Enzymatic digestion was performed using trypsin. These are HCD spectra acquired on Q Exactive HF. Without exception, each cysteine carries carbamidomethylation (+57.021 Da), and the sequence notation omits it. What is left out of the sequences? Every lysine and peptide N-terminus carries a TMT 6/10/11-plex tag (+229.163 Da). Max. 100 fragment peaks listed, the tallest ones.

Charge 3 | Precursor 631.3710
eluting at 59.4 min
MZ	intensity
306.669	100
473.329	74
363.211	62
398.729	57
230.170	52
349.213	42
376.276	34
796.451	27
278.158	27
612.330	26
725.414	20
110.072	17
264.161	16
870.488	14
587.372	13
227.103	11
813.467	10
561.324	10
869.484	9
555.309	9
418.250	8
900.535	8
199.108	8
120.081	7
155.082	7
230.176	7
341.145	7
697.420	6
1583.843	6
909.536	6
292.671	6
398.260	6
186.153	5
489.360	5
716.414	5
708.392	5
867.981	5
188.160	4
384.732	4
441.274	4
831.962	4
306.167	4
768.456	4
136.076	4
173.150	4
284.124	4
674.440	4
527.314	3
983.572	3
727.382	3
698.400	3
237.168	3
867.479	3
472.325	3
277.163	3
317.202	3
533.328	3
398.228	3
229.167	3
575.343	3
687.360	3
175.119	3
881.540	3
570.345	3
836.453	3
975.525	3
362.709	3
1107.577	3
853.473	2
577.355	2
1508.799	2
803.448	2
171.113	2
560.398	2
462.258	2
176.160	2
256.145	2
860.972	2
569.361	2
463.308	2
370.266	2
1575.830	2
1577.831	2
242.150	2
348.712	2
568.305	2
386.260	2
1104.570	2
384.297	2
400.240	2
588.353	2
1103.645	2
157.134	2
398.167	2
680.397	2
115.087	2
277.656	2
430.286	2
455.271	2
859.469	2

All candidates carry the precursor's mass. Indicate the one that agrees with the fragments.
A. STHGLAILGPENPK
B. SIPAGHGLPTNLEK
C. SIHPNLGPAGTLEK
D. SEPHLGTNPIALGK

Candidate A, STHGLAILGPENPK. Counting the matched b and y ions gives 20 for A, 3 for B, 3 for C and 2 for D.

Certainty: secure, 99%
Peak labels: H immonium (110.072), int(GP) (155.082), int(GL) (171.113), int(PE-28) (199.108), int(PE) (227.103), whole tag (230.170), y2(2+) (237.168), int(GLA) (242.150), b3(2+) (278.158), int(GPE) (284.124), b4(2+) (306.669), b1 (317.202), int(PEN) (341.145), b5(2+) (363.211), y1 (376.276), int(GPEN) (398.167), y5-18(2+) (398.228), b6(2+) (398.729), b2-18 (400.240), b2 (418.250), b7(2+) (455.271), y2 (473.329), a3 (527.314), b3 (555.309), y3-18 (569.361), y3-17 (570.345), y9-18(2+) (575.343), y3 (587.372), b4 (612.330), a5 (697.420), y4-18 (698.400), y4 (716.414), b5 (725.414), a6 (768.456), b6 (796.451), y5 (813.467), y6 (870.488), a7 (881.540), b7 (909.536), y7 (983.572)